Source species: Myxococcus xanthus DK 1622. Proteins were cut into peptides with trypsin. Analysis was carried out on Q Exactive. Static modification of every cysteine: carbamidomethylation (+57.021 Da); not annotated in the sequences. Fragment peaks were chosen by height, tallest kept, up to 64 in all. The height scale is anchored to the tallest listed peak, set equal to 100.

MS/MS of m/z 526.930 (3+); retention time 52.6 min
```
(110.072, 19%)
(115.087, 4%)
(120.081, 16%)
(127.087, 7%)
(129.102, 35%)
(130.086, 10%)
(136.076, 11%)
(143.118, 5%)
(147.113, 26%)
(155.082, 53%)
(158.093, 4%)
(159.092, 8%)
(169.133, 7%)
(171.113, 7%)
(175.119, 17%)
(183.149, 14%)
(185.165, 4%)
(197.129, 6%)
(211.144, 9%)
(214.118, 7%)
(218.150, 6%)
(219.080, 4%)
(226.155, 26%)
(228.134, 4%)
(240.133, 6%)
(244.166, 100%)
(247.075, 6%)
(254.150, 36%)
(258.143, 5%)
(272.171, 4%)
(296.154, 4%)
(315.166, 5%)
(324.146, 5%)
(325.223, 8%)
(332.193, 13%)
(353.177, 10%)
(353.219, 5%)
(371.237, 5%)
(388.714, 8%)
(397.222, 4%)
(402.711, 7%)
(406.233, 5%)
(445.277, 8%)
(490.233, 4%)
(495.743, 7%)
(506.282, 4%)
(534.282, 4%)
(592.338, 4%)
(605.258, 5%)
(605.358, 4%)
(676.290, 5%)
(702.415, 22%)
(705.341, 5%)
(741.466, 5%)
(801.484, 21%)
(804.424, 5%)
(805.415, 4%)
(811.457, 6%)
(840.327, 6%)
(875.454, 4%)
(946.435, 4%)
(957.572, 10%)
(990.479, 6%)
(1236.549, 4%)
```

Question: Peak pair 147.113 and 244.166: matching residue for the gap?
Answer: For a gap of 97.053, the match is proline (P), with residue mass 97.053.

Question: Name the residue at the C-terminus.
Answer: Lysine, symbol K.

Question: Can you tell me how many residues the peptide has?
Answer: 14 residues in total.

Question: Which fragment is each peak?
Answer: y1 +K (147.113) | y2 +P (244.166) | y4 +MD (490.233) | y5 +D (605.258) | y9 (946.435) | b2 +VP (197.129) | b7^2 (402.711) | y1-H2O (129.102) | y1-NH3 (130.086) | y2-H2O (226.155) | a2 (169.133) | internal PLW (397.222) | internal PLWH (534.282) | immonium H (110.072) | immonium W (159.092)

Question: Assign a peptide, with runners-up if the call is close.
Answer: VPLWHGNVADMDPK - 99%

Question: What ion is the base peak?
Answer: m/z 244.166 = y2; the last 2 residues (PK), charge 1+.

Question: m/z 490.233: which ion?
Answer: The annotation at m/z 490.233 is y4, which stands for the last 4 residues (MDPK), charge 1+.

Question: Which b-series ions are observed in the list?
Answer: b2 and b7.